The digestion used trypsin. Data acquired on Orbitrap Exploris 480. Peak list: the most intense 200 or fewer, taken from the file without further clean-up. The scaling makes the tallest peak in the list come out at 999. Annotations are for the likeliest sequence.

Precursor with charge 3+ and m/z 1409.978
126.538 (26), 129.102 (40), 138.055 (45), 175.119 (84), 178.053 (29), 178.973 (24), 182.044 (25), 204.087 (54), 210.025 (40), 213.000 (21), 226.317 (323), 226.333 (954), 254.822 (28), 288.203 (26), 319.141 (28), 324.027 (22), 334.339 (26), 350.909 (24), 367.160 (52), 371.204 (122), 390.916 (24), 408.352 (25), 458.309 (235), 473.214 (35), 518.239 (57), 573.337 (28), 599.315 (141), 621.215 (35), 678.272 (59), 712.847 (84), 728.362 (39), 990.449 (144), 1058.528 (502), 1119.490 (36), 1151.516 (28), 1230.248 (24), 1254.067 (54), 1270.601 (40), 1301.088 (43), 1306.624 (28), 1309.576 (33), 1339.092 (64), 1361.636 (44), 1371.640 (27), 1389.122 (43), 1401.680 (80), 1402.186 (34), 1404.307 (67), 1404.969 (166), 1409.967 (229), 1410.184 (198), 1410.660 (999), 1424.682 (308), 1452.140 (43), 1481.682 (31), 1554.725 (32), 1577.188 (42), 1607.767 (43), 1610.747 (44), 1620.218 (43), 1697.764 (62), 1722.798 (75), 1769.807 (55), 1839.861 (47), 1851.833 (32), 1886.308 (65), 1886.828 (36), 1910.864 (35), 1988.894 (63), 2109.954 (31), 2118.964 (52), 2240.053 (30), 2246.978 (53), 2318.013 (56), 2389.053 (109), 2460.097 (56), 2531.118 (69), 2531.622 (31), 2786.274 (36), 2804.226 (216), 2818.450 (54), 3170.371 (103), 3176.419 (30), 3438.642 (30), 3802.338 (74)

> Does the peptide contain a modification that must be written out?
Affirmative: carbamidomethylation on C31.

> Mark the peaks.
175.119  y1
288.203  y2
367.160  PGPD internal
371.204  b3
458.309  y4
573.337  y5
599.315  b5
712.847  y13^2
728.362  b6
990.449  b8
1058.528  y9
1119.490  b9
1270.601  y11
1301.088  b23-NH3^2
1309.576  b23^2
1361.636  b11
1404.307  precursor-NH3^3
1409.967  precursor^3
1424.682  y13
1577.188  b29-NH3^2
1607.767  b13
1610.747  y15
1697.764  y16
1722.798  b14
1839.861  y18
1851.833  b15
1910.864  y19
1988.894  b16
2246.978  b18
2318.013  b19
2389.053  b20
2460.097  b21
2531.118  b22
2804.226  b25
3170.371  b29

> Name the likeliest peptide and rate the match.
RVDIDEFDENKFVDEHEEAAAASGEPGPDPC(cam)EVDGLLR
Certainty: near certain, 99%

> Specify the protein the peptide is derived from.
Actin-related protein 2/3 complex subunit 5-like protein (Arpc5l, A1L108), residues 12 to 49.

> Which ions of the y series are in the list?
y1, y2, y4, y5, y9, y11, y13, y15, y16, y18 and y19.